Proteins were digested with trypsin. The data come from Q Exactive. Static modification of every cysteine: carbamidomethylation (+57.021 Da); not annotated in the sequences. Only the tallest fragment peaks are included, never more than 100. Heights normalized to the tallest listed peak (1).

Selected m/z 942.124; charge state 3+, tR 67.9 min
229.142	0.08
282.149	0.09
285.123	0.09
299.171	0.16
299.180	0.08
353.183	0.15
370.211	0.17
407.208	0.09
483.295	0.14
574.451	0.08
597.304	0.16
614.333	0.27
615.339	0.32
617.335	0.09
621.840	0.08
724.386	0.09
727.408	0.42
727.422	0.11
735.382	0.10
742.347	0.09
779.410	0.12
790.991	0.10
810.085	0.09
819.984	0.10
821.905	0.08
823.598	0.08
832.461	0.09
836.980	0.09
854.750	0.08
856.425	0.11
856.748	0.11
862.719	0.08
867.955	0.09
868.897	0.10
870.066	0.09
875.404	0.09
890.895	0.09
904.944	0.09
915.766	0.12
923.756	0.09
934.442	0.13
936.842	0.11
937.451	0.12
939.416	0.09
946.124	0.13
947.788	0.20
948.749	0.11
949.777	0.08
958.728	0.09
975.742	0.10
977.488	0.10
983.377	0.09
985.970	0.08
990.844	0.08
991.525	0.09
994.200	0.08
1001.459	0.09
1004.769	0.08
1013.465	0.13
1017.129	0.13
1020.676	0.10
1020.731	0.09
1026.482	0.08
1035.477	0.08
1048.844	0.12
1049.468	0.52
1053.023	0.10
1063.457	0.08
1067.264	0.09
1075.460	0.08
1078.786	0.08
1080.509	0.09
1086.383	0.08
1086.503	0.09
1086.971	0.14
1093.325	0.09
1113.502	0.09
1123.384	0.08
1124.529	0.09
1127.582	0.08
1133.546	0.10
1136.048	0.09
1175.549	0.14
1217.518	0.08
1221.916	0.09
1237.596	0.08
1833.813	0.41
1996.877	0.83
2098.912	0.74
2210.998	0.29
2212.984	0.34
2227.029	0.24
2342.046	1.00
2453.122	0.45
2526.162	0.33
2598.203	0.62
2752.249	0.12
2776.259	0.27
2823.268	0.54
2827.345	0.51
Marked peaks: 282.149 -> b_3-NH3+; 299.171 -> b_3+; 353.183 -> b_4-NH3+; 370.211 -> b_4+; 483.295 -> b_5+; 597.304 -> b_6-NH3+; 614.333 -> b_6+; 727.422 -> b_7+; 868.897 -> y_15++; 991.525 -> b_9+; 1049.468 -> y_18++; 1124.529 -> b_21++; 1833.813 -> y_16+; 1996.877 -> y_17+; 2210.998 -> y_19+; 2342.046 -> y_20+; 2526.162 -> y_22+
Peptide: NLAALMITYPSTHGVYEDGVDEICR
Conf.: highly likely
Formula: C122H190N32O41S2 | Matched intensity: 30% | Bond coverage: 9 of 24 | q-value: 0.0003 | Taxon: Chlamydomonas reinhardtii | Precursor neutral mass: 2823.350 Da | Residues the ladder does not order: N1-A3, S11-D21, E22-R25